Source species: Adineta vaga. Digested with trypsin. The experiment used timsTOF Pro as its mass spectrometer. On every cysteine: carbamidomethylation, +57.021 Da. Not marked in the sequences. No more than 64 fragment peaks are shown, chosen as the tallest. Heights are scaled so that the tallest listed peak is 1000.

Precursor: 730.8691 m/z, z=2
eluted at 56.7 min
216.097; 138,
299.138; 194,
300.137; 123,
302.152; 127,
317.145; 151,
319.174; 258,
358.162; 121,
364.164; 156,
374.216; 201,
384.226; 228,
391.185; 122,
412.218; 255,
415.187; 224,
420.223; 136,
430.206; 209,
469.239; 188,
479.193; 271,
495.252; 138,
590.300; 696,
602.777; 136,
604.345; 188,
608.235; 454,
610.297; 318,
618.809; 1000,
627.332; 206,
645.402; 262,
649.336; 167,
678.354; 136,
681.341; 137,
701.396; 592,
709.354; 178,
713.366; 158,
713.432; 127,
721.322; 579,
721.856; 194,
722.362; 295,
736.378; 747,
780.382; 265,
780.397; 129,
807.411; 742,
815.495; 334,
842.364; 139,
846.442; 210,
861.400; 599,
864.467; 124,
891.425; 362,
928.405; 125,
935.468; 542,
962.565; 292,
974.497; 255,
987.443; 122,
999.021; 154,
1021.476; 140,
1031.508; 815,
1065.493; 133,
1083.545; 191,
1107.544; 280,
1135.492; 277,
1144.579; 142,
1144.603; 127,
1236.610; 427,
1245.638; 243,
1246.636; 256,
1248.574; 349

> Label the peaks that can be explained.
y3 391.185
y7 861.400
y8 974.497
y9 1031.508
y10 1144.603
y11 1245.638
b2 216.097
b3 317.145
y12-H2O²⁺ 678.354
b3-H2O 299.138
b4-H2O 412.218
b5-H2O 469.239
b7-H2O 713.366
parent-H2O²⁺ 721.856
parent-NH3²⁺ 722.362
internal GLM 302.152
internal IED 358.162
y11 iso1 1246.636

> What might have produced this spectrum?
SQTIGLMPEIEDK, 99%

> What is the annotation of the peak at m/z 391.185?
The peak at m/z 391.185 belongs to y3, i.e. the last 3 residues (EDK), charge 1+.

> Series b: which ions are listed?
b2 and b3.

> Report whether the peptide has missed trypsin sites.
None.